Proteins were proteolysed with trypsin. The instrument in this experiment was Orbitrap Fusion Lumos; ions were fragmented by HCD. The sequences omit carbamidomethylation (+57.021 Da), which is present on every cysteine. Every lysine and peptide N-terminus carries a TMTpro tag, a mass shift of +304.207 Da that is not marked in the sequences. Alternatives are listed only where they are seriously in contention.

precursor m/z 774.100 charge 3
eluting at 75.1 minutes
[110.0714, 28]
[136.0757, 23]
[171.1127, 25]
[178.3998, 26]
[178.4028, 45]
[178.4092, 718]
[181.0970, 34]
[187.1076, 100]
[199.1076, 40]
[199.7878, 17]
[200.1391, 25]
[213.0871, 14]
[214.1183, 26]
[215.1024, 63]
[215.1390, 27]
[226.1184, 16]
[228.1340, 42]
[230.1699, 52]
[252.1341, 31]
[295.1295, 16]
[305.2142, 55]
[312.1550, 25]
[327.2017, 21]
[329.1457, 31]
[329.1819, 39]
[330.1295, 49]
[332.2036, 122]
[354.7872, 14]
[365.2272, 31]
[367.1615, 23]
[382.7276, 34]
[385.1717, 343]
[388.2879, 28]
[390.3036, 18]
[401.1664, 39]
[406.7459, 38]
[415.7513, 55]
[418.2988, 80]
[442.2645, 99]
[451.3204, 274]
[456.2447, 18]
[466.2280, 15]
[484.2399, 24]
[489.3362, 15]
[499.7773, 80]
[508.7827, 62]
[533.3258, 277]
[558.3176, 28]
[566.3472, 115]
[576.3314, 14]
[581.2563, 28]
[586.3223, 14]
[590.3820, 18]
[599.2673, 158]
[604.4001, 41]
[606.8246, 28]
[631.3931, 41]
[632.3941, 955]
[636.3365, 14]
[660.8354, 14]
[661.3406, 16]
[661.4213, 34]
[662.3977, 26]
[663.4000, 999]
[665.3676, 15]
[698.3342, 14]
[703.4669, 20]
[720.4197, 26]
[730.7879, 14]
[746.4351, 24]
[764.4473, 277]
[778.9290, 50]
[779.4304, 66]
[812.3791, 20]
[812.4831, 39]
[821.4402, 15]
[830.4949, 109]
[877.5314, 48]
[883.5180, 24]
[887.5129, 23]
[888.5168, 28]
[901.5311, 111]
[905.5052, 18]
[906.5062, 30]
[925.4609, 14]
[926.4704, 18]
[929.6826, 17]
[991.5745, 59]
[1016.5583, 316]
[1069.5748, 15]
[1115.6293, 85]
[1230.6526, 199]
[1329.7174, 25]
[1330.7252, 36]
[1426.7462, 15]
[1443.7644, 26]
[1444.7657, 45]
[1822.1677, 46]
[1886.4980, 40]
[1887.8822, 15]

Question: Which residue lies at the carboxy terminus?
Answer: Lysine, i.e. K.

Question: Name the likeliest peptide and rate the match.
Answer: IDVPTADVDVNLTPDK [99%]

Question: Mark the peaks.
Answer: 451.3204 [y1] | 566.3472 [y2] | 663.4000 [y3] | 332.2036 [y3²⁺] | 764.4473 [y4] | 382.7276 [y4²⁺] | 877.5314 [y5] | 991.5745 [y6] | 418.2988 [b1] | 533.3258 [b2] | 632.3941 [b3] | 830.4949 [b5] | 901.5311 [b6] | 1016.5583 [b7] | 1115.6293 [b8] | 1230.6526 [b9] | 1329.7174 [b10] | 1443.7644 [b11] | 746.4351 [y4-H2O] | 812.4831 [b5-H2O] | 883.5180 [b6-H2O] | 1426.7462 [b11-NH3] | 390.3036 [a1] | 604.4001 [a3] | 171.1127 [int PT-CO] | 181.0970 [int PT-H2O] | 187.1076 [int DV-CO] | 199.1076 [int PT] | 200.1391 [int NL-CO] | 213.0871 [int PD] | 214.1183 [int VN] | 215.1024 [int DV] | 215.1390 [int LT] | 228.1340 [int NL] | 312.1550 [int DVP] | 327.2017 [int VNL] | 329.1457 [int DVN] | 329.1819 [int NLT] | 330.1295 [int DVD] | 385.1717 [int PTAD] | 401.1664 [int ADVD] | 484.2399 [int PTADV] | 599.2673 [int PTADVD] | 305.2142 [tag ion] | 1330.7252 [b10 M+1] | 1444.7657 [b11 M+1]